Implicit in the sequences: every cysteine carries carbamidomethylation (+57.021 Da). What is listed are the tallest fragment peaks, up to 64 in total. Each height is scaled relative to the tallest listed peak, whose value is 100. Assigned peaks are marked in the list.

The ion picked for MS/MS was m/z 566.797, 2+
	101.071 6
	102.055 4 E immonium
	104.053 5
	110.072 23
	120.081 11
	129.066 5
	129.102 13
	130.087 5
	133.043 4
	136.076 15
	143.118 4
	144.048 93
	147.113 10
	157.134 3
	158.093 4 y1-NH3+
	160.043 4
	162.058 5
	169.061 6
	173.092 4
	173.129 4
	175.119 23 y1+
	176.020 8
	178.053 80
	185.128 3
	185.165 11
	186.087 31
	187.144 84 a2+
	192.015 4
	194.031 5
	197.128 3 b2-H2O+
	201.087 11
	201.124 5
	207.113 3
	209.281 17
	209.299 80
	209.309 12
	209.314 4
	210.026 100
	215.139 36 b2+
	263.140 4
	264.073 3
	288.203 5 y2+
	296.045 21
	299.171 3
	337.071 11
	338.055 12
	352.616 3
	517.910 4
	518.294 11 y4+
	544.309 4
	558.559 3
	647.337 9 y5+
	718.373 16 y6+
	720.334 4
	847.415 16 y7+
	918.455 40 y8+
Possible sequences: {"TLAEAETELR": "99%"}
Intensity explained: 27%; Bonds covered: 7 of 9; Residues whose order the peaks leave open: T1-L2, T7-E8

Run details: The sample was prepared from Macrostomum lignano. Sample details: strain: DV1; material: tail tissue; extract: deglycosylated. The digestion used trypsin. The instrument in this experiment was Q Exactive; ions were fragmented by HCD.